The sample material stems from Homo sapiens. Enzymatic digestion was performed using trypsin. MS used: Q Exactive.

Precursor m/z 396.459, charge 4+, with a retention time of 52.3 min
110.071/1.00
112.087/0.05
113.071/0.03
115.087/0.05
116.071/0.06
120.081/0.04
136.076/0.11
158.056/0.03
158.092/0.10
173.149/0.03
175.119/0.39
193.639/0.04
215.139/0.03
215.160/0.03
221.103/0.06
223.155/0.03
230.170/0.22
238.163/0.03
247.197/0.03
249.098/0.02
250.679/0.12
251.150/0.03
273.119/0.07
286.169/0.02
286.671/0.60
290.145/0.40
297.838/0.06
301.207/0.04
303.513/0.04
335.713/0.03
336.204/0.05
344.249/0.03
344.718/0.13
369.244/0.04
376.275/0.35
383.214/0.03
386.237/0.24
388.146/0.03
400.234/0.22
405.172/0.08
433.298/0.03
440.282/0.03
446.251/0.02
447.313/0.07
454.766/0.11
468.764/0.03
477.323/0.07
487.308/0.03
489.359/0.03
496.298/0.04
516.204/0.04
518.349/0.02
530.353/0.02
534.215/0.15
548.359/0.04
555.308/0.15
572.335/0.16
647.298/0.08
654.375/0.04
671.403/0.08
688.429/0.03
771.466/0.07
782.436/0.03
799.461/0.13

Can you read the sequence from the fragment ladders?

Charge 4+ and m/z 396.459 put the neutral mass of the precursor at 1581.807 Da.

y-ion series, C-terminus onward, starting at 19.018 (water plus a proton):
y1 175.119: +156.101 = R
y2 290.145: +115.026 = D
y3 405.172: +115.027 = D
y4 534.215: +129.043 = E
y5 647.298: +113.083 = L/I
The last y ion falls 935.52 short of MH+, which corresponds to a gap (residues unknown)

b series | from N-terminus | start H+ (1.007):
b? 572.335: +571.328 = a gap, perhaps R + W, after taking off the terminal +229.16
b? 671.403: +99.068 = V
b? 799.461: +128.058 = Q

Joining the ladders at b 799.461 and y 647.298: 137.06 = H

So far the sequence reads [gap 571.328]VQHLEDDR, with masses in place of the unread parts. Any L could be I.

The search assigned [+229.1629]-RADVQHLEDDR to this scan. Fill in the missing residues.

Gap 571.328 -> [+229.1629]-RAD (571.328)
Its calculated mass is 1581.806 Da, and the precursor gives 1581.807.

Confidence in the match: confident, 99%
Assigned peaks: immonium H (110.071), immonium R-NH3 (112.087), y1-NH3 (158.092), y1 (175.119), b1++ (193.639), internal-HL-CO (223.155), whole tag (230.170), internal-HL (251.150), y2-NH3 (273.119), b3++ (286.671), y2 (290.145), b4++ (336.204), y3-NH3 (388.146), b5++ (400.234), y3 (405.172), b2-NH3 (440.282), b6++ (468.764), y4-H2O (516.204), y4 (534.215), b3-NH3 (555.308), b3 (572.335), y5 (647.298), b4-NH3 (654.375), b4 (671.403), a5 (771.466), b5-NH3 (782.436), b5 (799.461)